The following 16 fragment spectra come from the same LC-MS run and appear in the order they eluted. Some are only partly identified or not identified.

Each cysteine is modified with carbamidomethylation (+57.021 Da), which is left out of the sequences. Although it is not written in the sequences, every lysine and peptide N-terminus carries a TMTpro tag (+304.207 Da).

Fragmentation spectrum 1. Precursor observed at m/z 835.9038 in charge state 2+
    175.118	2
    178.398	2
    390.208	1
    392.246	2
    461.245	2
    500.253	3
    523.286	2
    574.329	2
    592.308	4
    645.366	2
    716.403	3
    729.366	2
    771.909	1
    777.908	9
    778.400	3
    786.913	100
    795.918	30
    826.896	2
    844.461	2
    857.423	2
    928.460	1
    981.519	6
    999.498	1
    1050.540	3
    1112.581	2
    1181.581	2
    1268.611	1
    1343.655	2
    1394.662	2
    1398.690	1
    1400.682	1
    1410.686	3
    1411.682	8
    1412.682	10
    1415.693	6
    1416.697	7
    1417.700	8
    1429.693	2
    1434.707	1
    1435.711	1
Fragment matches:
  786.913 p-H3PO4 2+
  981.519 y9
  592.308 b3-H3PO4
  500.253 b7-H3PO4 2+
  716.403 y7
  1050.540 y10-H3PO4
  844.461 y8
  1181.581 y11-H3PO4
  461.245 y4
  392.246 b1
  175.118 y1
  645.366 y6
  826.896 p-H2O 2+
  729.366 b4-H3PO4
  857.423 b5-H3PO4
  523.286 b2
  574.329 y5
  1112.581 b8-H3PO4
  999.498 b7-H3PO4
  390.208 y3
  928.460 b6-H3PO4
Candidate: SMS(ph)HQAAIASQR - very high
Modifications: phosphorylation on S3 | Chemical formula: C59[13C]7H113N20[15N]2O24PS | Calculated monoisotopic mass: 1669.7932 Da | Bonds covered: 10 of 11

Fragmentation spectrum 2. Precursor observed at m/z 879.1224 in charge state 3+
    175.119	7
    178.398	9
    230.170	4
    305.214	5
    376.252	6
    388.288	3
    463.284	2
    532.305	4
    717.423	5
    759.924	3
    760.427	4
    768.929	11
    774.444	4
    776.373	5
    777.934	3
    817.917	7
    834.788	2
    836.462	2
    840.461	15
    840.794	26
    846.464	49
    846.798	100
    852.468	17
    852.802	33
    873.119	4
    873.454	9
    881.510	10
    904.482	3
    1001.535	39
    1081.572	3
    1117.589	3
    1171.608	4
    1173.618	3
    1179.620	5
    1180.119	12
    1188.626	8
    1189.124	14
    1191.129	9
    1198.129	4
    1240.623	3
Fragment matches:
  846.798 p-H3PO4 3+ isotope
  846.464 p-H3PO4 3+
  1001.535 y11
  768.929 b9-H3PO4 2+
  881.510 y15 2+
  873.454 p-NH3 3+
  175.119 y1
  817.917 b9 2+
  376.252 b1
  776.373 b5-H3PO4
  717.423 y12 2+
  305.214 whole tag
  873.119 p-H2O 3+
  774.444 y13 2+
  760.427 y8
  532.305 b3-H3PO4
  904.482 y10
  1081.572 y19-H3PO4 2+
  463.284 b2
Candidate: ASS(ph)EDTLNKPGSTAASGVVR - high
Modifications: phosphorylation on S3 | Chemical formula: C95[13C]14H186N27[15N]4O41P | Calculated monoisotopic mass: 2634.3511 Da | Bonds covered: 9 of 19

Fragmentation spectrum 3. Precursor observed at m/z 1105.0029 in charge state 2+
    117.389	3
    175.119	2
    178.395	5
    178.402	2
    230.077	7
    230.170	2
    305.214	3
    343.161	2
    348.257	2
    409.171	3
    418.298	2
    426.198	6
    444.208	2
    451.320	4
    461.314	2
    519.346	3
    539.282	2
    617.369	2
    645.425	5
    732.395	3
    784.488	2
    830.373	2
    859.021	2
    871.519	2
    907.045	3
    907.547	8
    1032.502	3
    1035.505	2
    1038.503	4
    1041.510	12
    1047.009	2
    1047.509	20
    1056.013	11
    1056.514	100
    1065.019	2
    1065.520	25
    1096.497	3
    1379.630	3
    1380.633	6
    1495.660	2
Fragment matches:
  1056.013 p-H3PO4 2+
  732.395 b4-H3PO4
  1379.630 y12
  1096.497 p-NH3 2+
  305.214 whole tag
  175.119 y1
  830.373 b4
  461.314 b1
  617.369 b3-H3PO4
Candidate: RS(ph)SDSWEVWGSASTNR - low; alternatively RSS(ph)DSWEVWGSASTNR - low
The fragments leave the site open.

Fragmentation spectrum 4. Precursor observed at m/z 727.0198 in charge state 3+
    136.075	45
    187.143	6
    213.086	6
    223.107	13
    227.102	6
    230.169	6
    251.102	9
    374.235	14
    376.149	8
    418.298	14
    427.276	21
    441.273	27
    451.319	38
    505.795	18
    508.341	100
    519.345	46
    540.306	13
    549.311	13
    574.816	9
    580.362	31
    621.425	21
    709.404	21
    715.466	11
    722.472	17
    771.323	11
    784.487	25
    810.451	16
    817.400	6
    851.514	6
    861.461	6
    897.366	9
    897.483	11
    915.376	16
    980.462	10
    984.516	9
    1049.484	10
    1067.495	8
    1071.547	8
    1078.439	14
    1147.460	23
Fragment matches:
  508.341 y2
  136.075 Imm-Y
  451.319 y1
  1147.460 b8-H2O
  621.425 y3
  722.472 y4
  915.376 b6
  1078.439 b7
  223.107 internal YS-CO
  771.323 b4
  980.462 b7-H3PO4
  897.366 b6-H2O
  251.102 internal YS
  1067.495 b8-H3PO4
  817.400 b6-H3PO4
  851.514 y5
Candidate: S(ph)PSDSGYSYETIGK - high
Modifications: phosphorylation on S1 | Chemical formula: C80[13C]14H146N17[15N]4O35P | Calculated monoisotopic mass: 2178.0379 Da | Bonds covered: 8 of 13

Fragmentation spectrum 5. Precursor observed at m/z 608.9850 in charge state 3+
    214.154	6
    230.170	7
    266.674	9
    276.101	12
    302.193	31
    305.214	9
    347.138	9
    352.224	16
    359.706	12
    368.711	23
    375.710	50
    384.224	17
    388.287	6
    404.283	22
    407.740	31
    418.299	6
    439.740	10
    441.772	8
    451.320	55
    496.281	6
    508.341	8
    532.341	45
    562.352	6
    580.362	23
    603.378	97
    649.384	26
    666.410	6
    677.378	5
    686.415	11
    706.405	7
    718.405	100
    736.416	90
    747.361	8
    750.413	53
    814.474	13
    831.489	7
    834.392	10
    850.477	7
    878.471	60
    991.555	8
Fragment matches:
  603.378 b3
  736.416 y4-H3PO4
  878.471 b5
  451.320 y1
  750.413 b4
  532.341 b2
  649.384 y3-H3PO4
  580.362 y2
  368.711 y4-H3PO4 2+
  404.283 b1
  814.474 b5-CH4SO
  276.101 internal M(ox)Q
  686.415 b4-CH4SO
  834.392 y4
  347.138 internal QAM(ox)
  305.214 whole tag
  991.555 b6
  747.361 y3
  850.477 a5
  562.352 y2-H2O
Candidate: VQAM(ox)QISS(ph)EK - very high
Modifications: oxidation on M4 and phosphorylation on S8 | Chemical formula: C62[13C]14H132N15[15N]4O27PS | Calculated monoisotopic mass: 1823.9349 Da | Bonds covered: 9 of 9

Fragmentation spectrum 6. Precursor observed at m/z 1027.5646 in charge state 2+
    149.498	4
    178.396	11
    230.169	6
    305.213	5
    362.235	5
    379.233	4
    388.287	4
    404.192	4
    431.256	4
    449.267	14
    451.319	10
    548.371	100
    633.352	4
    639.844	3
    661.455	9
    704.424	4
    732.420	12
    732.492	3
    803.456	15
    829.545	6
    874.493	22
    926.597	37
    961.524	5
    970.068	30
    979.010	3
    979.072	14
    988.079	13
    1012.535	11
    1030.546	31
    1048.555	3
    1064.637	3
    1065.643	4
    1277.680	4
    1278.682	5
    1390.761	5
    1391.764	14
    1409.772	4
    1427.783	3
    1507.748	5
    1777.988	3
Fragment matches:
  548.371 y2
  926.597 y6
  1030.546 b9-H3PO4
  874.493 b7
  803.456 b6
  449.267 b2
  732.420 b5
  451.319 y1
  661.455 y3
  829.545 y5
  305.213 whole tag
  362.235 b1
  961.524 b8
  633.352 b4
  704.424 a5
  379.233 internal PPAI
  431.256 b2-H2O
  732.492 y4
Candidate: GSPSVAASS(ph)PPAIPK - very high
Modifications: phosphorylation on S9 | Chemical formula: C76[13C]14H151N18[15N]4O29P | Calculated monoisotopic mass: 2053.1106 Da | Bonds covered: 13 of 14

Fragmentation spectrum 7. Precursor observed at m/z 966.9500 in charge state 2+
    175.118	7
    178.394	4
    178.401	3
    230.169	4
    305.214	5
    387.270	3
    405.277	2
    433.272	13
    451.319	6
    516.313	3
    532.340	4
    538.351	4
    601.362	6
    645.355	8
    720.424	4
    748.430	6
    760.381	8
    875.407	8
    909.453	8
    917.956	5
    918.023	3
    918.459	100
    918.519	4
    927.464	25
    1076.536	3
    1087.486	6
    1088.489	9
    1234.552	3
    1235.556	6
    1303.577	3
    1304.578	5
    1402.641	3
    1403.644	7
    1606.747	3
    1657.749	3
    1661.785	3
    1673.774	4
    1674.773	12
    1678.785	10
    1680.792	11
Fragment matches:
  433.272 b1
  1088.489 y9 isotope
  760.381 y6
  645.355 y5
  875.407 y7
  175.118 y1
  1087.486 y9
  748.430 b4-H3PO4
  601.362 b3-H3PO4
  917.956 p-H3PO4 2+
  305.214 whole tag
  532.340 b2
  1234.552 y10
  387.270 y3
  1402.641 y12-H3PO4
  516.313 y4
  1303.577 y11-H3PO4
  405.277 a1
Candidate: QVS(ph)FPDDDEEIVR - very high
Modifications: phosphorylation on S3 | Chemical formula: C74[13C]7H127N18[15N]2O32P | Calculated monoisotopic mass: 1931.8838 Da | Bonds covered: 10 of 12

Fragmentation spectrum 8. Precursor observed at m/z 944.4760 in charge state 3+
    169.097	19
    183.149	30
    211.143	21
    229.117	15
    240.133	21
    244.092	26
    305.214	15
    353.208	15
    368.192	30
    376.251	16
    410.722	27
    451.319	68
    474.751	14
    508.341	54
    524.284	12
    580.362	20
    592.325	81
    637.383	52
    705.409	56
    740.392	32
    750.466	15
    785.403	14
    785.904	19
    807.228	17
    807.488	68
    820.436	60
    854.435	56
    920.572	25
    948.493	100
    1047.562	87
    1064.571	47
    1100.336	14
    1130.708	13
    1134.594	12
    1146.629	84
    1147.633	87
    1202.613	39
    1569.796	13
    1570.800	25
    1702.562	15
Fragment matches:
  948.493 b6
  1047.562 b7
  1147.633 b8 isotope
  1146.629 b8
  592.325 b3
  451.319 y1
  820.436 b5
  854.435 y4
  705.409 b4
  1064.571 y6
  740.392 y3
  368.192 internal PAAQ
  183.149 internal PI-CO
  244.092 internal DQ
  211.143 internal PI
  240.133 internal PAA
  580.362 y2
  169.097 internal PA
  376.251 b1
  229.117 internal ID
  305.214 whole tag
Candidate: ASEIDQVVPAAQSS(ph)PINCEK - moderate; alternatively ASEIDQVVPAAQS(ph)SPINCEK - very low
The fragments leave the site open.

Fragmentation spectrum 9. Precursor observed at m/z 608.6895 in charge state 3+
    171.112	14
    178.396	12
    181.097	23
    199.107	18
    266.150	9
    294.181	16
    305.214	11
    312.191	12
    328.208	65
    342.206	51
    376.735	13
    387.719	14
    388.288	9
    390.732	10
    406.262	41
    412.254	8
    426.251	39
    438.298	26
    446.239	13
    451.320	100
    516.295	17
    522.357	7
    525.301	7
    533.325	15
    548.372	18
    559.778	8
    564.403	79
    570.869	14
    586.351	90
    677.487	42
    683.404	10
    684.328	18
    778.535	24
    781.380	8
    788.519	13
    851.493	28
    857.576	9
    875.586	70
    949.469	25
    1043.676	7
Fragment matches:
  451.320 y1
  586.351 b3-H3PO4
  564.403 y2
  875.586 y5
  677.487 y3
  406.262 b1
  851.493 b6-H3PO4
  438.298 y5 2+
  949.469 b6
  778.535 y4
  181.097 internal PT-H2O
  199.107 internal PT
  684.328 b3
  294.181 internal PTL-H2O
  570.869 y8 2+
  171.112 internal PT-CO
  312.191 internal PTL
  305.214 whole tag
  683.404 b4-H3PO4
  857.576 y5-H2O
  266.150 internal PPA
  781.380 b4
  1043.676 y7
Candidate: TPT(ph)PPAPTLLK - high
Modifications: phosphorylation on T3 | Chemical formula: C69[13C]14H141N14[15N]4O24P | Calculated monoisotopic mass: 1823.0455 Da | Bonds covered: 8 of 10

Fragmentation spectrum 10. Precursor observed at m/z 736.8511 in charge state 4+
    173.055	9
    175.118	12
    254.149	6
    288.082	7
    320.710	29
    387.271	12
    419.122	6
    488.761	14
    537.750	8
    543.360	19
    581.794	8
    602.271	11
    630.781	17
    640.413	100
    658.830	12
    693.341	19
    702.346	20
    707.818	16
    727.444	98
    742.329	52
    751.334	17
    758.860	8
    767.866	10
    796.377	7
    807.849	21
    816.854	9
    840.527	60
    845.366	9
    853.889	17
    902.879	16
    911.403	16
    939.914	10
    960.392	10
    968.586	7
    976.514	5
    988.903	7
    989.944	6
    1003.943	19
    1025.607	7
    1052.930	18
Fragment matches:
  640.413 y6
  727.444 y7
  840.527 y8
  742.329 b11-H2O 2+
  320.710 y6 2+
  807.849 b12-H2O 2+
  702.346 b11-H3PO4 2+
  543.360 y5
  1003.943 b17-H3PO4 2+
  1052.930 b17 2+
  751.334 b11 2+
  630.781 b8 2+
  853.889 b14-H3PO4 2+
  911.403 b15-H3PO4 2+
  707.818 b10 2+
  902.879 b14 2+
  488.761 b6-H3PO4 2+
  387.271 y3
  175.118 y1
  658.830 b10-H3PO4 2+
  602.271 b7 2+
  939.914 b16-H3PO4 2+
  960.392 b15 2+
  767.866 b12-H3PO4 2+
  816.854 b12 2+
  845.366 b13 2+
  173.055 internal GD
  537.750 b6 2+
  581.794 b8-H3PO4 2+
  1025.607 y10
  796.377 b13-H3PO4 2+
  988.903 b16 2+
  968.586 y9
  288.082 internal GDD
  254.149 internal PGV
  419.122 internal MGDD
  976.514 b6-H3PO4
Candidate: FRS(ph)PSDEGPGSMGDDGQLSPGVLVR - high; alternatively FRSPS(ph)DEGPGSMGDDGQLSPGVLVR - very low
The fragments leave the site open.
Modifications: phosphorylation on S3 | Chemical formula: C115[13C]7H196N33[15N]2O45PS | Calculated monoisotopic mass: 2943.3758 Da | Bonds covered: 16 of 24

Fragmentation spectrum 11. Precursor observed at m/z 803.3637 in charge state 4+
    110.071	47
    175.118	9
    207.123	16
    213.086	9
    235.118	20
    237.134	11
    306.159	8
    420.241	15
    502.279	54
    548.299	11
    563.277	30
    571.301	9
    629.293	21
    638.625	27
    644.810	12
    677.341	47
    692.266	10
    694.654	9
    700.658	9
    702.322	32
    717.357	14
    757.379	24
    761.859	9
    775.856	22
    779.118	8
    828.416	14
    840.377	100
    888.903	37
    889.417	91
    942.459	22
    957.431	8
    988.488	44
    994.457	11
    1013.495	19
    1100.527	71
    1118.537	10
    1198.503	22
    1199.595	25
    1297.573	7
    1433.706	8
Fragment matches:
  840.377 b11 2+
  889.417 b5
  1100.527 y10-H3PO4
  502.279 y4
  110.071 Imm-H
  677.341 b3
  988.488 b6
  888.903 b12 2+
  702.322 b9 2+
  563.277 b7 2+
  638.625 b13 3+
  1199.595 y11-H3PO4
  1198.503 y10
  775.856 b10 2+
  942.459 y8-H3PO4
  235.118 internal PH
  1013.495 y9-H3PO4
  207.123 internal PH-CO
  420.241 b1
  717.357 y13-H3PO4 2+
  828.416 y7-H3PO4
  644.810 b8 2+
  237.134 internal VH
  994.457 y17-H3PO4 2+
  548.299 b2
  175.118 y1
  213.086 internal PD
  571.301 y5-H3PO4
  700.658 b15 3+
  957.431 b13 2+
  1433.706 y13-H3PO4
  306.159 y2
  1297.573 y11
Candidate: DQEPDVHYDFEPHVSANAWS(ph)PVMR - very high
Modifications: phosphorylation on S20 | Chemical formula: C133[13C]7H202N35[15N]2O46PS | Calculated monoisotopic mass: 3209.4239 Da | Bonds covered: 17 of 23

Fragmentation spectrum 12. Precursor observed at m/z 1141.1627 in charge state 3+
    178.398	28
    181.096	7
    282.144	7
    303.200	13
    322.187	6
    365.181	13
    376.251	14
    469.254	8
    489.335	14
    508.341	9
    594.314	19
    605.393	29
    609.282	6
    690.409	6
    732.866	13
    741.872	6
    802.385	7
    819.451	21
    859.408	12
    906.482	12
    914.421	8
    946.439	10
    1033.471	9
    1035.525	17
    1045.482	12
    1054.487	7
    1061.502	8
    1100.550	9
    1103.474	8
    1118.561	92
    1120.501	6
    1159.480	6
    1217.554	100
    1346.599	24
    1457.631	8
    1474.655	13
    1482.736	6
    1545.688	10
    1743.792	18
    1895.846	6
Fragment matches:
  1217.554 y11
  1118.561 b9-H3PO4
  1346.599 y12
  819.451 b6
  1743.792 y16
  1035.525 b8
  489.335 b2
  376.251 b1
  1474.655 y13
  859.408 y7
  906.482 b7
  1545.688 y14
  946.439 y8
  1033.471 y9
  1103.474 y20 2+
  469.254 y3
  1457.631 y13-NH3
  1054.487 y20-H3PO4 2+
  802.385 y6
  282.144 internal PPS
  609.282 y11 2+
  690.409 b5
  1120.501 y10
  322.187 y2
Candidate: AIGSGESET(ph)PPST(ph)PTAQEPSSSGGFEFFR - moderate; alternatively AIGSGESET(ph)PPS(ph)TPTAQEPSSSGGFEFFR - very low
The fragments leave the site open.

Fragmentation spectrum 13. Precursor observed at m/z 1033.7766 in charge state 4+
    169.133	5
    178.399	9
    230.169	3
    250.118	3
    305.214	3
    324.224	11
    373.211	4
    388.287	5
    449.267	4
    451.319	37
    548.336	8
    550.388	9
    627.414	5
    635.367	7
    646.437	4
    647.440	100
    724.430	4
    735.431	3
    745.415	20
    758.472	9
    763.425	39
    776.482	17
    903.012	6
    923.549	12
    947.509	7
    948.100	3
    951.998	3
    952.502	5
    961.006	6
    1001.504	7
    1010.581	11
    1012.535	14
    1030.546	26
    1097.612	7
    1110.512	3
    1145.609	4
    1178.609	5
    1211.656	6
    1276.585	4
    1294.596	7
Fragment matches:
  647.440 y3
  763.425 b5
  451.319 y1
  1030.546 b8-H3PO4
  745.415 b5-H2O
  776.482 y4
  923.549 y5
  324.224 y3 2+
  1010.581 y6
  758.472 y4-H2O
  550.388 y2
  548.336 b3
  1294.596 b10-H3PO4
  1097.612 y7
  635.367 b4
  947.509 b7
  961.006 b13-H3PO4 2+
  1211.656 y8
  627.414 internal PPK
  449.267 b2
  305.214 whole tag
  735.431 a5
  1110.512 b8-H2O
Candidate: GSVSQPST(ph)PS(ph)PPKPTGIFQTSANSSFEPVK - high
Modifications: phosphorylation on T8 and phosphorylation on S10 | Chemical formula: C159[13C]21H288N38[15N]6O61P2 | Calculated monoisotopic mass: 4131.0788 Da | Bonds covered: 13 of 29

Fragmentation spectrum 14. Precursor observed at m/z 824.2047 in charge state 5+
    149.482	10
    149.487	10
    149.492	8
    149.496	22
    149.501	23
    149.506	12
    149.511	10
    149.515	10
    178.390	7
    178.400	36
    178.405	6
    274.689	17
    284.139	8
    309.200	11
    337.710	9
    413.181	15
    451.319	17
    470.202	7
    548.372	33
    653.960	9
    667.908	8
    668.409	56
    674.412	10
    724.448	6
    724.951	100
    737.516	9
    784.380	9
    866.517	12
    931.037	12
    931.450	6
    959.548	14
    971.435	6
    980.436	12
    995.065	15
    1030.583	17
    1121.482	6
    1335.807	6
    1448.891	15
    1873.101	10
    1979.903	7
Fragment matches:
  724.951 b8 2+
  668.409 b7 2+
  548.372 y2
  1030.583 b14 2+
  451.319 y1
  274.689 y2 2+
  1448.891 b8
  995.065 b13 2+
  413.181 internal PWE
  959.548 b12 2+
  931.037 b11 2+
  980.436 y16-H3PO4 2+
  866.517 b10 2+
  309.200 y3-H3PO4 2+
  674.412 y4-H3PO4
  337.710 y4-H3PO4 2+
  737.516 b1
  784.380 y13-H3PO4 2+
  284.139 internal PW
  470.202 internal PWEG
  1335.807 b7
Candidate: KPSLVSDLPWEGAAPQS(ph)PSFSGSEDSGS(ph)PK - moderate

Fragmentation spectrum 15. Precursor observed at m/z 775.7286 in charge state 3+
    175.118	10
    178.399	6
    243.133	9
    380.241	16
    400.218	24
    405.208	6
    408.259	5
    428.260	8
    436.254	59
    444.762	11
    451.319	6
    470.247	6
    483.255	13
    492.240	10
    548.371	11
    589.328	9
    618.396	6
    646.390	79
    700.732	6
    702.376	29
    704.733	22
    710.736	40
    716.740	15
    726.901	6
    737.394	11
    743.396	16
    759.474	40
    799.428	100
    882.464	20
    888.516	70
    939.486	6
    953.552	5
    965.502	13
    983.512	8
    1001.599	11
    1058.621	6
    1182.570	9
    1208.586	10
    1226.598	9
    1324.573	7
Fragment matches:
  799.428 y7
  646.390 b3
  888.516 b5
  436.254 b1
  759.474 b4
  702.376 y6
  400.218 y7 2+
  882.464 y8-H3PO4
  1001.599 b6
  175.118 y1
  492.240 y4
  243.133 internal LE
  1226.598 y12-H3PO4
  983.512 y9-H3PO4
  1324.573 y12
  618.396 a3
  1058.621 b7
  405.208 y3
  408.259 a1
Candidate: MPLLELGGETT(ph)PPLSTER - high
Modifications: phosphorylation on T11 | Chemical formula: C92[13C]7H167N22[15N]2O35PS | Calculated monoisotopic mass: 2324.1660 Da | Bonds covered: 11 of 17

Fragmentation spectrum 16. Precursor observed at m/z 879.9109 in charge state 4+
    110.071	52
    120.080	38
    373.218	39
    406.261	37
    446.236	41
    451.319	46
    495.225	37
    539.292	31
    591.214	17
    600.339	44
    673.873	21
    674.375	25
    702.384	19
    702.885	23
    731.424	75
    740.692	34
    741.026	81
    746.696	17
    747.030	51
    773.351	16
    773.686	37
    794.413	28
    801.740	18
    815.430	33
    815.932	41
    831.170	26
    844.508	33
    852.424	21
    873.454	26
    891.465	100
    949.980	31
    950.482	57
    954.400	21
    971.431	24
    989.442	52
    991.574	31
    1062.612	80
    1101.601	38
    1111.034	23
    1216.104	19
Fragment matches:
  891.465 y9-H3PO4
  1062.612 b7
  731.424 b4
  950.482 b15 2+ isotope
  989.442 y9
  110.071 Imm-H
  600.339 b8 2+
  815.932 b12 2+ isotope
  446.236 y9-H3PO4 2+
  373.218 y3
  120.080 Imm-F
  1101.601 y11-H3PO4
  773.686 b18 3+ isotope
  495.225 y9 2+
  406.261 b1
  815.430 b12 2+
  844.508 b5
  539.292 y5-H3PO4
  949.980 b15 2+
  991.574 b6
  794.413 y8-H3PO4
  674.375 b9 2+ isotope
  971.431 y9-H2O
  702.885 b10 2+ isotope
  673.873 b9 2+
  702.384 b10 2+
  773.351 b18 3+
Candidate: TPLDLFAHFGPEPGDHS(ph)DPLPPSAPS(ph)PTR - very high
Modifications: phosphorylation on S17 and phosphorylation on S26 | Chemical formula: C146[13C]7H229N37[15N]2O52P2 | Calculated monoisotopic mass: 3515.6125 Da | Bonds covered: 13 of 28

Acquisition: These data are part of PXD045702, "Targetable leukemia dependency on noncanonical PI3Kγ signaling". Taxonomy: Homo sapiens. The study examines the dependency of acute leukemia cells on noncanonical PI3Kγ signaling, including PAK1 as a substrate, and the effects of the PI3Kγ inhibitor eganelisib. These runs are two injections of one TMTpro-18plex multiplexed phosphopeptide-enriched sample, so the conditions are mixed within each run. Sample details: extract: phosphopeptide enrichment (Fe-NTA). Peptides were generated by digestion with trypsin. For these measurements the instrument was Orbitrap Fusion Lumos and fragmentation was done by HCD.